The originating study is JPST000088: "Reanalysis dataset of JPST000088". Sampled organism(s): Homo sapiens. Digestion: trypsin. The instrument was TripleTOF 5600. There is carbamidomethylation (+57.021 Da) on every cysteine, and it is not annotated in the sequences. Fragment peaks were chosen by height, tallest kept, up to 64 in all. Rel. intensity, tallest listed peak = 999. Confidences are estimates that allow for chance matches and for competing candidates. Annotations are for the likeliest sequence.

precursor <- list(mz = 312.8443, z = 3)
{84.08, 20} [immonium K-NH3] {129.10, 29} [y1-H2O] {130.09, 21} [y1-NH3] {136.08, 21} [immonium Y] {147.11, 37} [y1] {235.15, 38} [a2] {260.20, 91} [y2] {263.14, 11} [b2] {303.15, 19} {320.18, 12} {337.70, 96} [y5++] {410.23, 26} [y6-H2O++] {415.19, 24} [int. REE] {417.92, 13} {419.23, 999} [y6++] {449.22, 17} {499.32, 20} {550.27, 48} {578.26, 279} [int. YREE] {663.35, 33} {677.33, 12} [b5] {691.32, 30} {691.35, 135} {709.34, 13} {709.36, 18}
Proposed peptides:
1) VYREELK 98%
Chemical formula: C42H69N11O13; Intensity explained: 83%; Bond coverage: 4 of 6; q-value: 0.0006; Residues whose order the peaks leave open: R3-E5